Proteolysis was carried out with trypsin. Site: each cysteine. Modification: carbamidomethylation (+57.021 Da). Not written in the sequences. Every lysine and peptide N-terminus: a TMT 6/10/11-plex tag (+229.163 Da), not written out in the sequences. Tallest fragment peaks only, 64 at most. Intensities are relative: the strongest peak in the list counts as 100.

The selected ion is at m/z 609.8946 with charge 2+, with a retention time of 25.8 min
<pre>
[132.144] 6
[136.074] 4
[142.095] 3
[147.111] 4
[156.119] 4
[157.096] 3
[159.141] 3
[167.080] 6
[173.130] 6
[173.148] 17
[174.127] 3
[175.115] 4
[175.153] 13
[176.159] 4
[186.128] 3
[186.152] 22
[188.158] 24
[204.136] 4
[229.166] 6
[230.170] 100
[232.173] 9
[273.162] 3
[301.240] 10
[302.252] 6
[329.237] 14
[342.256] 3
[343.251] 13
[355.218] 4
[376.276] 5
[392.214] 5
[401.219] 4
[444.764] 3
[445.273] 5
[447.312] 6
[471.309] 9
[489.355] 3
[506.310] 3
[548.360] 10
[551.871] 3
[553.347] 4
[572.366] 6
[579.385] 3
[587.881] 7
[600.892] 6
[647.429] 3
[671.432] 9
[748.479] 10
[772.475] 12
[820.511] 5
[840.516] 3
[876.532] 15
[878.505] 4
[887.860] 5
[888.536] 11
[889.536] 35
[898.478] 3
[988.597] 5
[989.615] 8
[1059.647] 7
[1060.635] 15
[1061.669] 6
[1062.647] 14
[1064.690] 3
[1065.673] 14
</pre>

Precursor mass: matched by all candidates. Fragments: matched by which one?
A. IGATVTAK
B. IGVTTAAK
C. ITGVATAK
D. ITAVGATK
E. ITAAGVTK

The answer is IGATVTAK, option A.

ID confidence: 0.98
Fragment ions: 376.276 = y1 +K | 447.312 = y2 +A | 548.360 = y3 +T | 647.429 = y4 +V | 748.479 = y5 +T | 876.532 = y7 +GA | 343.251 = b1 +I | 471.309 = b3 +GA | 572.366 = b4 +T | 671.432 = b5 +V | 772.475 = b6 +T | 600.892 = prec-18^2+ | 230.170 = tag ion